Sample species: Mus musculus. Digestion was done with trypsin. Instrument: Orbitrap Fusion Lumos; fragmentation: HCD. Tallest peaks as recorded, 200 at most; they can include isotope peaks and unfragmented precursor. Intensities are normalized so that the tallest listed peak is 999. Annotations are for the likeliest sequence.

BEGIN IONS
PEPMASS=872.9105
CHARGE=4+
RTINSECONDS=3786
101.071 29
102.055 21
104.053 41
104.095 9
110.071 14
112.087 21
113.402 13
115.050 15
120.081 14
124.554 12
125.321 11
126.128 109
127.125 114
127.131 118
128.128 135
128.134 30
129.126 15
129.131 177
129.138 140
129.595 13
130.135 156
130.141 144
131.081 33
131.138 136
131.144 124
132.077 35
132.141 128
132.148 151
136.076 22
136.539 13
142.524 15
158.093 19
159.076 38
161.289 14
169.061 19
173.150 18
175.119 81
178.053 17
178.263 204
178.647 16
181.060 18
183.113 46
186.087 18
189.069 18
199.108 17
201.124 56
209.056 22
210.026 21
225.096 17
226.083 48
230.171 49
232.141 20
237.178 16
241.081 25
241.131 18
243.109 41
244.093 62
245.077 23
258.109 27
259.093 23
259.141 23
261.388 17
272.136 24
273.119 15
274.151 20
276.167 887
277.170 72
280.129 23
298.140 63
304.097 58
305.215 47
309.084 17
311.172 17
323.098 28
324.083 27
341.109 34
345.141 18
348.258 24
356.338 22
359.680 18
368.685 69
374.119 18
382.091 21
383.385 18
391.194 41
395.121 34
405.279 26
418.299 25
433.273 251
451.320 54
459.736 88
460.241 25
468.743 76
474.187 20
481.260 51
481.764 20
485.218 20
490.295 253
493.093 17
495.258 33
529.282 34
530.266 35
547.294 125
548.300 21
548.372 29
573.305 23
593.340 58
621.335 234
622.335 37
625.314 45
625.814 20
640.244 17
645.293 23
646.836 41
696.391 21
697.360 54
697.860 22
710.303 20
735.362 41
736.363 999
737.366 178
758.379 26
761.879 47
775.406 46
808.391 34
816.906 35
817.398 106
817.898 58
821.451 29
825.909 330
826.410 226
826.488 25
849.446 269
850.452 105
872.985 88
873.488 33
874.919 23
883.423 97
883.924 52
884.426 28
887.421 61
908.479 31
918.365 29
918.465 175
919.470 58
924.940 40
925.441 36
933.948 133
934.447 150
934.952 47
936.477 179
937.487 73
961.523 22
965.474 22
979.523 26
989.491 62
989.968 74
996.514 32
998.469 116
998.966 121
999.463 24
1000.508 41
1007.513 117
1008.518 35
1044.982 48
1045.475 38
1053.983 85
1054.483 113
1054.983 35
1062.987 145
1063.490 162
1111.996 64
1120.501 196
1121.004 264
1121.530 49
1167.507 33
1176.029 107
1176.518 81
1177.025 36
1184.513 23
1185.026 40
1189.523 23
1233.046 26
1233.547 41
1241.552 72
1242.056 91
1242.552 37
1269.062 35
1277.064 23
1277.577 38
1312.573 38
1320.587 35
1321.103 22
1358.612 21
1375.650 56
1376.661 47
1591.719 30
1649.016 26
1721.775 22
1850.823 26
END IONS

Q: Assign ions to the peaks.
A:
  101.07 immonium Q
  102.06 immonium E
  104.05 immonium M
  112.09 immonium R-NH3
  120.08 immonium F
  126.13 reporter ion
  127.13 reporter ion
  127.13 reporter ion
  128.13 reporter ion
  128.13 reporter ion
  129.13 reporter ion
  129.13 reporter ion
  129.14 reporter ion
  130.14 reporter ion
  130.14 reporter ion
  131.08 int SA-CO
  131.14 reporter ion
  131.14 reporter ion
  132.14 reporter ion
  132.15 reporter ion
  158.09 y1-NH3
  159.08 int SA
  175.12 y1
  183.11 int LS-H2O
  186.09 int AN
  189.07 int GM
  201.12 int LS
  241.08 int EE-H2O
  243.11 int NQ
  244.09 int QD
  245.08 int DE
  258.11 int QE
  259.09 int EE
  259.14 y6^3
  272.14 int DR
  273.12 int SAN
  274.15 y4^2
  276.17 y2
  277.17 y2+i
  304.10 int GMD
  305.22 cleaved tag
  345.14 int TDQ
  374.12 int DEE
  391.19 y3
  405.28 a1
  433.27 b1
  490.30 b2
  529.28 y4-H2O
  530.27 y4-NH3
  547.29 y4
  548.30 y4+i
  573.31 y9^2
  593.34 a3
  621.34 b3
  622.34 b3+i
  645.29 y5-NH3
  646.84 y10^2
  697.36 y11^2
  697.86 y11^2+i
  736.36 b4
  737.37 b4+i
  758.38 y6-NH3
  761.88 y12^2
  775.41 y6
  816.91 y13-H2O^2
  817.40 y13-NH3^2
  817.90 y13-NH3^2+i
  821.45 a5
  825.91 y13^2
  826.41 y13^2+i
  849.45 b5
  850.45 b5+i
  883.42 y14^2
  883.92 y14^2+i
  884.43 y14^2+2i
  887.42 y7-NH3
  908.48 a6
  918.47 b6-H2O
  919.47 b6-H2O+i
  924.94 y15-H2O^2
  925.44 y15-H2O^2+i
  933.95 y15^2
  934.45 y15^2+i
  934.95 y15^2+2i
  936.48 b6
  937.49 b6+i
  979.52 a7
  998.47 y16^2
  998.97 y16^2+i
  999.46 y16^2+2i
  1000.51 y8-NH3
  1007.51 b7
  1008.52 b7+i
  1053.98 y17-H2O^2
  1054.48 y17-H2O^2+i
  1054.98 y17-H2O^2+2i
  1062.99 y17^2
  1063.49 y17^2+i
  1112.00 y18-NH3^2
  1120.50 y18^2
  1121.00 y18^2+i
  1233.05 y20-NH3^2
  1233.55 y20-NH3^2+i
  1241.55 y20^2
  1242.06 y20^2+i
  1242.55 y20^2+2i
  1277.06 y21^2
  1320.59 y22^2

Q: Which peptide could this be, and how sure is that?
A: (tmtpro)-QGMDLSANQDEETDQETFQLEIDRDTR (near certain, 99%)

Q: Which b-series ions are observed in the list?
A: b1, b2, b3, b4, b5, b6 and b7.

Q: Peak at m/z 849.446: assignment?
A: m/z 849.446 is identified as b5, representing the first 5 residues (QGMDL), charge 1+.

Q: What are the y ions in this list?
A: y1, y2, y3, y4, y6, y9, y10, y11, y12, y13, y14, y15, y16, y17, y18, y20, y21 and y22.

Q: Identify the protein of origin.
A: Fascin (Fscn1, Q61553), residues 277 to 303.